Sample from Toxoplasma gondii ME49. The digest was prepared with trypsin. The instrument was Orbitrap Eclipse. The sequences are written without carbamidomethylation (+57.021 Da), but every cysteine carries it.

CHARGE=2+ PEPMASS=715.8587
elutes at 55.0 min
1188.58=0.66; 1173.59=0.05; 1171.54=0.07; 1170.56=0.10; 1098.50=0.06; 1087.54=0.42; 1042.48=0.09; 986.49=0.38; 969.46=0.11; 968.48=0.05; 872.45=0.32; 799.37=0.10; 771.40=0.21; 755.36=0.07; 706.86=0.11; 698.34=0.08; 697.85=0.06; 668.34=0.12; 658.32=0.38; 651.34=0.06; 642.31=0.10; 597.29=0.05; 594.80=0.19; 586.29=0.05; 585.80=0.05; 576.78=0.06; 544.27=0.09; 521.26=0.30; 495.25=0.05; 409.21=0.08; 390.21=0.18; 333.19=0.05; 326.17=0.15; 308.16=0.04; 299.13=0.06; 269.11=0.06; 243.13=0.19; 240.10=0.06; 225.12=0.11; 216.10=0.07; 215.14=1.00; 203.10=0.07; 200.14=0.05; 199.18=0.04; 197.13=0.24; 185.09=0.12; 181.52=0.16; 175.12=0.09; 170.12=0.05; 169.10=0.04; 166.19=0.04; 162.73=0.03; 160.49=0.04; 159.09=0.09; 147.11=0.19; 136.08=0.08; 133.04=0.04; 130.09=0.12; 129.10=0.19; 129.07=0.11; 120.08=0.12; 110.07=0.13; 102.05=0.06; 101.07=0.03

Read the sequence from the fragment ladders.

The neutral mass is 1429.703 Da for the 2+ precursor at m/z 715.8587.

y series (read from the C-terminus; start 19.018, water plus a proton):
y1 147.11: +128.09 = K
y2 333.19: +186.08 = W
y3 390.21: +57.02 = G
y4 521.26: +131.05 = M
y5 658.32: +137.06 = H
y6 771.40: +113.08 = L/I
y7 872.45: +101.05 = T
y8 986.49: +114.04 = N
y9 1087.54: +101.05 = T
y10 1188.58: +101.04 = T
Remainder from the last y ion to MH+: 242.13 = possibly E + L/I, or K + N

Reading, N- to C-terminus: {242.13}TTNTLHMGWK (unresolved stretches are given as masses). L = Leu or Ile.

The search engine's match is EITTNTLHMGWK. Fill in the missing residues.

- EI: calculated 242.127, observed 242.13
Its calculated mass is 1429.702 Da, and the precursor gives 1429.703.

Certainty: confident
Marked peaks: 147.11 y1+; 333.19 y2+; 390.21 y3+; 521.26 y4+; 658.32 y5+; 771.40 y6+; 872.45 y7+; 986.49 y8+; 1087.54 y9+; 544.27 y9++; 1188.58 y10+; 594.80 y10++; 651.34 y11++; 243.13 b2+; 129.10 y1-H2O+; 130.09 y1-NH3+; 968.48 y8-H2O+; 969.46 y8-NH3+; 586.29 y10-NH3++; 225.12 b2-H2O+; 326.17 b3-H2O+; 642.31 b6-H2O+; 102.05 a1+; 215.14 a2+; 706.86 parent-H2O++; 185.09 int TT-H2O; 203.10 int TT; 216.10 int TN; 269.11 int HM; 110.07 Imm-H; 159.09 Imm-W